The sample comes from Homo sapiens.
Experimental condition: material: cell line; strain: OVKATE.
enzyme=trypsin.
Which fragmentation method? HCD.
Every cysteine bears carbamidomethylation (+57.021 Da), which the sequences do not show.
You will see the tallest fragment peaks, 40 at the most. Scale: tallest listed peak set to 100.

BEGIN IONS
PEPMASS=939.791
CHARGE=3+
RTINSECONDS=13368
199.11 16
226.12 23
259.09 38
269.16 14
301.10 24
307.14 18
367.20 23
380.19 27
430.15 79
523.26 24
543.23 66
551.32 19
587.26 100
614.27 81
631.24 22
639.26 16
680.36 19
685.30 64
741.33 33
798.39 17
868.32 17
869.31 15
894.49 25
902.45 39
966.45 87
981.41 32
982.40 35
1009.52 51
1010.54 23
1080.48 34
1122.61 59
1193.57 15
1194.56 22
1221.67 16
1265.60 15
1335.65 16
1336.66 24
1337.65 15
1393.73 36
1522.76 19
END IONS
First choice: M[Oxidation]RGPEPGPQPTMEGDVLDTLEALGYK 0.99
Theoretical neutral mass: 2816.3361 Da
Explained intensity: 47%
Cleavages seen: 13 of 25
Protein match: Protein FAM98B (FAM98B, Q52LJ0)
Location: 1-26
Organism: Homo sapiens
Neutral mass: 2816.351 Da
Residues whose order the peaks leave open: R2-E5, P6-G7, P8-Q9, P10-M12, G14-D15, T19-L20, A22-L23, G24-K26
Annotated peaks:
367.20: y3
380.19: int(PGPQ)
523.26: b5-64
551.32: y5
587.26: b5
631.24: int(PTMEGD)
680.36: y6
741.33: b7
894.49: y8
902.45: b9-64
966.45: b9
1009.52: y9
1122.61: y10
1221.67: y11
1335.65: y25^2
1393.73: y13
1522.76: y14